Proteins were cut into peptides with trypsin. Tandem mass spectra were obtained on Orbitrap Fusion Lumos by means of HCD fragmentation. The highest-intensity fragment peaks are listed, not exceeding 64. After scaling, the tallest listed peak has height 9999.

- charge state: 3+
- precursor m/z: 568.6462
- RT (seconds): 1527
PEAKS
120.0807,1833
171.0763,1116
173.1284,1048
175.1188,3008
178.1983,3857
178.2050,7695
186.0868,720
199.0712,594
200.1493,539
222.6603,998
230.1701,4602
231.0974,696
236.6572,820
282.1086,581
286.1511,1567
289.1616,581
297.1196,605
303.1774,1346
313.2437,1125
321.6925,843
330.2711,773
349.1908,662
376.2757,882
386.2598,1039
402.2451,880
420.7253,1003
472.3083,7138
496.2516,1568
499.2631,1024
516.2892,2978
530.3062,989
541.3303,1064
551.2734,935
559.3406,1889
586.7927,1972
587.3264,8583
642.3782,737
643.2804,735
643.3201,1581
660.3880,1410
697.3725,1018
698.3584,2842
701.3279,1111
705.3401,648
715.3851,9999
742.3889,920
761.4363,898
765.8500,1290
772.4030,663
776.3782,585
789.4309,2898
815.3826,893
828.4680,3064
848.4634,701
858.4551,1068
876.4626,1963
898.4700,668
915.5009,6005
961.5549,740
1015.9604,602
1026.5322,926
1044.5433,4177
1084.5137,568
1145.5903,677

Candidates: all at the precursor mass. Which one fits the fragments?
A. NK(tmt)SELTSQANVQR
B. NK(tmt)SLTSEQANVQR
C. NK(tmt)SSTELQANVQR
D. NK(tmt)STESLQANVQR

(D)
Count of matched b and y ions: 10 for A, 10 for B, 12 for C and 16 for D.

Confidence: near certain
Fragment assignments:
- 175.1188: y1
- 303.1774: y2
- 402.2451: y3
- 516.2892: y4
- 587.3264: y5
- 715.3851: y6
- 828.4680: y7
- 915.5009: y8
- 1044.5433: y9
- 1145.5903: y10
- 472.3083: b2
- 236.6572: b2 2+
- 559.3406: b3
- 660.3880: b4
- 789.4309: b5
- 876.4626: b6
- 286.1511: y2-NH3
- 499.2631: y4-NH3
- 698.3584: y6-NH3
- 898.4700: y8-NH3
- 1026.5322: y9-H2O
- 541.3303: b3-H2O
- 642.3782: b4-H2O
- 321.6925: b4-H2O 2+
- 772.4030: b5-NH3
- 858.4551: b6-H2O
- 761.4363: a5
- 848.4634: a6
- 186.0868: AN internal
- 231.0974: TE internal
- 230.1701: cleaved tag